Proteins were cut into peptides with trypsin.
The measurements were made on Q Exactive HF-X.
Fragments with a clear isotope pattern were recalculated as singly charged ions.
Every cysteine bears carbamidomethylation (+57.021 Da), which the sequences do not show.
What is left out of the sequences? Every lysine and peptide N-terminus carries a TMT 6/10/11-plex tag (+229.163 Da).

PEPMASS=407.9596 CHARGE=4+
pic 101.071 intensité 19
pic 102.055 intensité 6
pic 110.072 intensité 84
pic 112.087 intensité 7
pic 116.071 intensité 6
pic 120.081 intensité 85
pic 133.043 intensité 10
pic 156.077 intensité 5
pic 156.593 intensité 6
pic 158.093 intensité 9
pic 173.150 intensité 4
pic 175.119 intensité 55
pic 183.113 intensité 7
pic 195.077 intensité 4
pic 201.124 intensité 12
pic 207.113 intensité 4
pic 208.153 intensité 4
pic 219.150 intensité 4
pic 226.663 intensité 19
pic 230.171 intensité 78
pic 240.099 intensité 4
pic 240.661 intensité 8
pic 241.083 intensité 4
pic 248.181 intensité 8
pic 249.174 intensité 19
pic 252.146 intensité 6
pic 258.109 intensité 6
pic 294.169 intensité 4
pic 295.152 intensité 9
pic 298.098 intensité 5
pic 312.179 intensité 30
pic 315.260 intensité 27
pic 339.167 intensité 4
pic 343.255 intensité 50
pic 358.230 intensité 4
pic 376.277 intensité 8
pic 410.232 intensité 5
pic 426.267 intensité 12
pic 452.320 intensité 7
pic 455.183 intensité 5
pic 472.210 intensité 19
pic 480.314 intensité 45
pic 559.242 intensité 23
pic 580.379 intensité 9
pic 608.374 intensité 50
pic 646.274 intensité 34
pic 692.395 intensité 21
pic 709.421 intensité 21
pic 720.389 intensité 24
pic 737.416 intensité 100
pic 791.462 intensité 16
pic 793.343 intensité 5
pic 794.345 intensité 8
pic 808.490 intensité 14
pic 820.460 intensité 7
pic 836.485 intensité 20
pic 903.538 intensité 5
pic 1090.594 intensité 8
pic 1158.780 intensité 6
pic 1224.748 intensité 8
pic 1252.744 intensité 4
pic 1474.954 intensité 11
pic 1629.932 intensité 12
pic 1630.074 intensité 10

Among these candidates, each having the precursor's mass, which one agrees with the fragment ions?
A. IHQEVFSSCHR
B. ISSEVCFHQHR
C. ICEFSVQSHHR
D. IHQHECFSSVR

A. The number of matched b and y ions is 13 for A, 4 for B, 4 for C and 5 for D.

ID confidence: 0.99
Annotation: Q immonium at 101.07, E immonium at 102.06, H immonium at 110.07, R-NH3 immonium at 112.09, F immonium at 120.08, C(cam) immonium at 133.04, y2^2 at 156.59, y1-NH3 at 158.09, y1 at 175.12, cleaved tag at 230.17, internal-QE-H2O at 240.10, b2^2 at 240.66, internal-QE at 258.11, y2-H2O at 294.17, y2-NH3 at 295.15, internal-CH at 298.10, y2 at 312.18, a1 at 315.26, b1 at 343.26, b5-NH3^2 at 410.23, a2 at 452.32, y3-NH3 at 455.18, y3 at 472.21, b2 at 480.31, y4 at 559.24, a3 at 580.38, b3 at 608.37, y5 at 646.27, a4 at 709.42, b4-NH3 at 720.39, b4 at 737.42, y6 at 793.34, a5 at 808.49, b5 at 836.49